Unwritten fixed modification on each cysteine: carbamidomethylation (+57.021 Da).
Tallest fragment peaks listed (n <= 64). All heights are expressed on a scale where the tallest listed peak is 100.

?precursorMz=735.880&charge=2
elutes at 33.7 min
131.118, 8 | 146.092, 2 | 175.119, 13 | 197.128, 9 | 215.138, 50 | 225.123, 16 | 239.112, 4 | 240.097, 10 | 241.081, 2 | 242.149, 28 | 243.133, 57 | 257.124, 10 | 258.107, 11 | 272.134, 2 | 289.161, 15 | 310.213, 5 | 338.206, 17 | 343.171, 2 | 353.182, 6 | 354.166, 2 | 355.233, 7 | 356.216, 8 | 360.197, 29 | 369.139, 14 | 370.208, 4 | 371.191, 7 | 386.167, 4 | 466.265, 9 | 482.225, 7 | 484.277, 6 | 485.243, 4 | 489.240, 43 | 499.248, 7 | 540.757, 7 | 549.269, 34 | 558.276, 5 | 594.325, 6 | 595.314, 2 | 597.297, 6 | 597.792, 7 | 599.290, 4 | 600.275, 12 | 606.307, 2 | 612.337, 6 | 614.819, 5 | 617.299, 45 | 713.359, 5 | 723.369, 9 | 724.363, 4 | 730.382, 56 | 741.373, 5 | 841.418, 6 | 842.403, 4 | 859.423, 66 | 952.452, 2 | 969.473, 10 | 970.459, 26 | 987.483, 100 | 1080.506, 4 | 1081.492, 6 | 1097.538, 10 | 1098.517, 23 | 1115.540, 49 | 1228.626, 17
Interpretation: ELLQQQ[Deamidated]LQEANR 99%
Elemental formula: C61H103N19O23
Monoisotopic mass: 1469.7474 Da
Protein match: GA-binding protein subunit beta-2 (GABPB2, Q8TAK5)
Position in protein: 355-366
Peak labels:
mz,ion
175.119,y1
215.138,a2
225.123,b2-H2O
242.149,LQ internal
243.133,b2
257.124,QQ internal
258.107,QQ[Deamidated] internal
272.134,y2-NH3
289.161,y2
338.206,b3-H2O
343.171,y3-NH3
355.233,LLQ internal
356.216,b3
360.197,y3
370.208,LQQ internal
371.191,QQ[Deamidated]L internal
386.167,QQQ[Deamidated] internal
466.265,b4-H2O
484.277,b4
485.243,y8-H2O++
489.240,y4
499.248,LQQQ[Deamidated] internal
549.269,y9-H2O++
558.276,y9++
594.325,b5-H2O
595.314,b5-NH3
599.290,y5-H2O
600.275,y5-NH3
606.307,y10-NH3++
612.337,b5
614.819,y10++
617.299,y5
713.359,y6-NH3
723.369,b6-H2O
730.382,y6
741.373,b6
841.418,y7-H2O
842.403,y7-NH3
859.423,y7
969.473,y8-H2O
970.459,y8-NH3
987.483,y8
1097.538,y9-H2O
1098.517,y9-NH3
1115.540,y9
1228.626,y10

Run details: The sample under study is from Homo sapiens. The proteins had been digested by trypsin. Ion dissociation was performed by HCD.